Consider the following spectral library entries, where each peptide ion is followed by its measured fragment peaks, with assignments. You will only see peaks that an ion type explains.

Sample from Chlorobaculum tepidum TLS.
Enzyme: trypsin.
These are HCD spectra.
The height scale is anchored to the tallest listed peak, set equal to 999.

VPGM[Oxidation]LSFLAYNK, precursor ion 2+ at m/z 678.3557
261.156 999 "y(2)+"; 628.821 899 "y(11)++"; 302.117 753 "int. PGM[Oxidation]"; 842.440 657 "y(7)+"; 1095.581 568 "y(10)-CH4SO+"; 424.219 560 "y(3)+"
596.822 541 "y(11)-CH4SO++"; 415.201 524 "int. PGM[Oxidation]L"; 1159.582 491 "y(10)+"; 495.256 456 "y(4)+"; 955.525 341 "y(8)+"; 608.339 327 "y(5)+"
755.410 319 "y(6)+"; 244.129 305 "y(2)-NH3+"; 197.128 234 "b(2)+"; 235.108 217 "int. SF"; 649.302 203 "int. PGM[Oxidation]LSF"; 207.113 203 "int. SF-CO"
401.185 199 "b(4)+"; 932.487 195 "b(9)+"; 1038.562 149 "y(9)-CH4SO+"; 861.458 140 "b(8)+"; 205.064 133 "int. GM[Oxidation]"; 1192.631 132 "y(11)-CH4SO+"
1102.559 128 "y(9)+"; 748.366 128 "b(7)+"; 348.192 126 "int. LSF"; 254.150 118 "b(3)+"; 243.146 112 "y(2)-H2O+"; 419.227 110 "int. SFLA"
Estimated confidence: 0.99

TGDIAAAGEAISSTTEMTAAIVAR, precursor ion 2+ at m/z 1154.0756
1337.672 999 "y(13)+"; 1708.858 580 "y(17)+ M+1"; 1707.855 494 "y(17)+"; 1521.794 449 "y(15)+"; 274.103 434 "b(3)+"; 1250.638 420 "y(12)+"
1451.758 402 "y(14)+ M+1"; 1450.753 395 "y(14)+"; 1779.900 375 "y(18)+ M+1"; 1778.904 304 "y(18)+"; 1163.611 229 "y(11)+"; 1849.930 217 "y(19)+"
1651.839 205 "y(16)+ M+1"; 832.474 192 "y(8)+"; 1062.557 178 "y(10)+"; 600.299 154 "b(7)+"; 458.225 151 "b(5)+"; 529.261 149 "b(6)+"
1650.833 145 "y(16)+"; 701.431 145 "y(7)+"; 857.399 138 "b(10)+"; 529.347 134 "y(5)+"; 511.250 130 "b(6)-H2O+"; 345.224 130 "y(3)+"
1689.834 127 "y(17)-H2O+"; 258.108 120 "int. AGE"; 1319.669 117 "y(13)-H2O+"; 359.191 113 "int. AISS"; 961.519 106 "y(9)+"
Estimated confidence: 0.95

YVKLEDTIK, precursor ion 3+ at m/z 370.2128
718.397 999 "y(6)+"; 235.144 633 "a(2)+"; 605.314 446 "y(5)+"; 260.197 431 "y(2)+"; 459.208 413 "int. LEDT"; 587.303 380 "y(5)-H2O+"
361.245 370 "y(3)+"; 476.271 345 "y(4)+"; 346.124 258 "int. EDT"; 328.114 233 "int. EDT-H2O"; 358.161 192 "int. LED"; 486.254 164 "int. KLED"
242.186 155 "y(2)-H2O+"; 423.750 153 "y(7)++"; 846.490 140 "y(7)+"; 700.387 116 "y(6)-H2O+"; 415.238 115 "y(7)-NH3++"
Estimated confidence: 0.99

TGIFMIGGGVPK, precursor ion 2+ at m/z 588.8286
244.165 999 "y(2)+"; 905.493 770 "y(9)+"; 758.425 457 "y(8)+"; 627.383 454 "y(7)+"; 272.161 410 "b(3)+"; 514.299 405 "y(6)+"
226.155 171 "y(2)-H2O+"; 228.134 119 "int. IGG"; 251.121 119 "int. FM-CO"; 279.116 108 "int. FM"; 419.230 74 "b(4)+"; 391.235 67 "a(4)+"
271.141 65 "int. GGGV"; 392.199 59 "int. IFM"; 227.139 59 "y(2)-NH3+"; 457.277 57 "y(5)+"; 550.268 56 "b(5)+"; 1075.604 54 "y(11)+"
254.150 52 "b(3)-H2O+"; 522.274 50 "a(5)+"
Estimated confidence: 0.99